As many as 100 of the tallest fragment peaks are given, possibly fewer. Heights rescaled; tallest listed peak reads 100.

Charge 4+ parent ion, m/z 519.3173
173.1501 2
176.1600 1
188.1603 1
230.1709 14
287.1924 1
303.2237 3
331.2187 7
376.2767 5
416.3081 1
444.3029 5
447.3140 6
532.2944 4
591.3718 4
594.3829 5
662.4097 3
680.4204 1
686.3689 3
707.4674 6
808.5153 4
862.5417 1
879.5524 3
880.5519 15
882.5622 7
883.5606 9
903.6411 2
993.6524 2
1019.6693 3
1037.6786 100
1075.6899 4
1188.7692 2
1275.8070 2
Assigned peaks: 376.28: y1, 903.64: y4, 1075.69: y6, 1188.77: y7, 1275.81: y8, 532.29: b3, 686.37: b5, 230.17: tag ion
Proposed sequence: (+229.16)-STNPGISIGDVAK(+229.16)K(+229.16) - good, 90%
Modifications: a TMT 6/10/11-plex tag on the N-terminus, a TMT 6/10/11-plex tag on K13 and a TMT 6/10/11-plex tag on K14 | Chemical formula: C83[13C]12H163N20[15N]3O27 | Calculated monoisotopic mass: 2073.2402 Da | Cleavages seen: 7 of 13 | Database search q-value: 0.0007 | Source protein: High mobility group protein B3 (HMGB3, O15347) | Residues: 113-126 | Taxon: Homo sapiens | Residues whose order the peaks leave open: S1-N3, P4-G5, G9-D10, V11-K13

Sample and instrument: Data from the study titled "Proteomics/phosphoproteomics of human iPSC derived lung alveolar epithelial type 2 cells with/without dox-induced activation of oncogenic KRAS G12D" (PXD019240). Sample species: Homo sapiens. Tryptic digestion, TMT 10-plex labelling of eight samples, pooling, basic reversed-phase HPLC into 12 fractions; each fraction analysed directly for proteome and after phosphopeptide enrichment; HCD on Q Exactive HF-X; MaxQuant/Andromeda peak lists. Experimental condition: strain: iPSC line with NKX2-1 GFP and SFTPC tdTomato reporters; material: iPSC-derived alveolar epithelial type 2 cells; genotype: doxycycline-inducible KRAS G12D in AAVS1; extract: whole proteome; tmt mix: doxycycline vs vehicle. Protein digestion was performed with trypsin. MS used: Q Exactive HF-X. Peaks come from MaxQuant's processed lists, in which most multiply charged fragments are given as 1+.